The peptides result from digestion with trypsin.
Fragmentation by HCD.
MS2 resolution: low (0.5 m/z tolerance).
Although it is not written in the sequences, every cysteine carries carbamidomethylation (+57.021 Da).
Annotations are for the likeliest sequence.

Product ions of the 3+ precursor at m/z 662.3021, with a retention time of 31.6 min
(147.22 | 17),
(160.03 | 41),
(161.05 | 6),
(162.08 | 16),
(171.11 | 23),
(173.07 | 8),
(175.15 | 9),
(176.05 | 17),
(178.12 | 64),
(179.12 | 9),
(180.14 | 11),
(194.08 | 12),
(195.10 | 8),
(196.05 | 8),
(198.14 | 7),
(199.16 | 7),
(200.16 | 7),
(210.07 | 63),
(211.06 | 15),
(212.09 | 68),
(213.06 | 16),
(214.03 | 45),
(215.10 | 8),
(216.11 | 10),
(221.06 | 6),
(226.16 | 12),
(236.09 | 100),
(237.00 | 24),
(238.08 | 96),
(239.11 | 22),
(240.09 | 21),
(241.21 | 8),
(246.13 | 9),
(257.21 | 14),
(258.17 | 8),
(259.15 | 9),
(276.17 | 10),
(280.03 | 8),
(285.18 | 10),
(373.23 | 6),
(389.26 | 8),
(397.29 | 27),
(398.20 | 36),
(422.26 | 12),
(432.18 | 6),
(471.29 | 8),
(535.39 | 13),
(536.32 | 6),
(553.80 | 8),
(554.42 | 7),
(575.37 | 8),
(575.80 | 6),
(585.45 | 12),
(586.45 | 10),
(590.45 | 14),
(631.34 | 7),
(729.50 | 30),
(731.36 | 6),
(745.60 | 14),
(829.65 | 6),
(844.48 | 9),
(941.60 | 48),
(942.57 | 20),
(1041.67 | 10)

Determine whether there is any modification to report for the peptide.
Yes, oxidation on M5.

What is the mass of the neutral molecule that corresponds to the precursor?
1983.884 Da, where the mass equals 3 times (m/z − 1.00728).

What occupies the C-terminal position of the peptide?
Arginine, R.

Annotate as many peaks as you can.
y1+ +R = 175.15 | y3+ +CS = 422.26 | y3++ = 212.09 | y6+ +GHL = 729.50 | y7+ +D = 844.48 | y8+ +P = 941.60 | y8++ = 471.29 | b2+ +VV = 199.16 | b7+ = 829.65 | b5-NH3+ = 554.42 | a2+ = 171.11 | y4+ or y9++ = 535.39 | y8+ iso1 = 942.57

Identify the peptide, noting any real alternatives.
VVPQM[Oxidation]EESQPDGHLCSR
Probability: 95%

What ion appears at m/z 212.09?
Peak m/z 212.09 -> y3++: the last 3 residues (CSR), charge 2+.